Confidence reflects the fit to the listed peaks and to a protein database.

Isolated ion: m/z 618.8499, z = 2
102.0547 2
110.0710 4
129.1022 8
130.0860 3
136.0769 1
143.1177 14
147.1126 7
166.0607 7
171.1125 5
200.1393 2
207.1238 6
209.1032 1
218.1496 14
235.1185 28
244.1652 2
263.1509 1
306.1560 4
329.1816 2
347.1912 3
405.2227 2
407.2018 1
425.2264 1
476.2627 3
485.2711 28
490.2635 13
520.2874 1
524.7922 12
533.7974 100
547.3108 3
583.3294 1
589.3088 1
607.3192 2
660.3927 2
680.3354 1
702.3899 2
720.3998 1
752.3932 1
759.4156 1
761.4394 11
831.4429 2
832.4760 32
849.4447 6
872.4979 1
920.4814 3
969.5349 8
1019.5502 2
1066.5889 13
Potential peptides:
1) AVPHATLSIEAK [0.99]
Theoretical neutral mass: 1235.6874 Da
Precursor error: -1.7 ppm
Intensity explained: 88%
Bond coverage: 10 of 11
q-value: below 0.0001
Explained peaks:
147.1126 y1
218.1496 y2
347.1912 y3
547.3108 y5
660.3927 y6
761.4394 y7
832.4760 y8
969.5349 y9
485.2711 y9++
1066.5889 y10
533.7974 y10++
583.3294 y11++
171.1125 b2
405.2227 b4
476.2627 b5
1019.5502 b10
129.1022 y1-H2O
130.0860 y1-NH3
200.1393 y2-H2O
329.1816 y3-H2O
524.7922 y10-H2O++
759.4156 b8-H2O
872.4979 b9-H2O
143.1177 a2
207.1238 int. PH-CO
209.1032 int. HA
235.1185 int. PH
306.1560 int. PHA
407.2018 int. PHAT
520.2874 int. PHATL
607.3192 int. PHATLS
102.0547 imm(E)
110.0710 imm(H)

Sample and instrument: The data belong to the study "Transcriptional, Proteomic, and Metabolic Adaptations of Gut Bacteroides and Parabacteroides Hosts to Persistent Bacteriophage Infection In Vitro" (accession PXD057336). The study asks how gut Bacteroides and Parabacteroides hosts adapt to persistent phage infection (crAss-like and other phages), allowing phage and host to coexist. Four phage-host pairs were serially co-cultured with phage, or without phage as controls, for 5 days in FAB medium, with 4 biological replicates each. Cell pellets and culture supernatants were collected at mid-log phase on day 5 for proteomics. Protease used: trypsin. Setup: Orbitrap Exploris 480, HCD.